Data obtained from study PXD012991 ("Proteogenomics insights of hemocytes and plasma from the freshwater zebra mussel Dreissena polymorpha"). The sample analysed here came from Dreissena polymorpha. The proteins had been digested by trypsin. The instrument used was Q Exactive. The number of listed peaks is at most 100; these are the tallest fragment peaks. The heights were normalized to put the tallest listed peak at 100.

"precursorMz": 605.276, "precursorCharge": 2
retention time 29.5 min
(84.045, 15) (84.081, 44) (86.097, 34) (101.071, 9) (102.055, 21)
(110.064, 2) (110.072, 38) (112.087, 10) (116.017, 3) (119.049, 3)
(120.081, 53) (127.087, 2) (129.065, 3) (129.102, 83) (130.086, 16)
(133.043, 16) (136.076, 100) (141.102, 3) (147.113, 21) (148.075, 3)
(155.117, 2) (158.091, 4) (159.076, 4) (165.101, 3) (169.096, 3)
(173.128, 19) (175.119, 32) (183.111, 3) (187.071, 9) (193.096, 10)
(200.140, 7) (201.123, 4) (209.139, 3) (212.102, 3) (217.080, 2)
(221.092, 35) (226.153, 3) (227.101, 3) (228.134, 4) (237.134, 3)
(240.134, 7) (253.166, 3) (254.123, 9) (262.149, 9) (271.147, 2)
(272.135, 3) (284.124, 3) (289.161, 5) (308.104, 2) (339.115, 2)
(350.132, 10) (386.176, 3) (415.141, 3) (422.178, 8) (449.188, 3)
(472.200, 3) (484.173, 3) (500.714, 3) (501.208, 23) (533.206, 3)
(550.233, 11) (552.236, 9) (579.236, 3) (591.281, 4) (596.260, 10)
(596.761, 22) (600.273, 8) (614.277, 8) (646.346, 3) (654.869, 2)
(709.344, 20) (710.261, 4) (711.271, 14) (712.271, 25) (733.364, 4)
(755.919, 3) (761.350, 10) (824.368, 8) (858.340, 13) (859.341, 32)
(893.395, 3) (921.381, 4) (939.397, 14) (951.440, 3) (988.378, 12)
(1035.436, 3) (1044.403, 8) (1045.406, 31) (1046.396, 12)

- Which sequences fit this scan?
  NRDDIFC[Carbamidomethyl]NR
Match confidence: secure

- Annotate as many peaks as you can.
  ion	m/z
L/I immonium	86.097
R-NH3 immonium	112.087
F immonium	120.081
C(cam) immonium	133.043
y1-NH3	158.091
y1	175.119
b2-NH3	254.123
b2	271.147
y2-NH3	272.135
y2	289.161
b3	386.176
y3	449.188
b4-NH3	484.173
b4	501.208
y4-NH3	579.236
y4	596.260
prec-NH3²⁺	596.761
b5	614.277
y5	709.344
a6	733.364
b6	761.350
y6	824.368
a7	893.395
b7	921.381
y7	939.397
b8	1035.436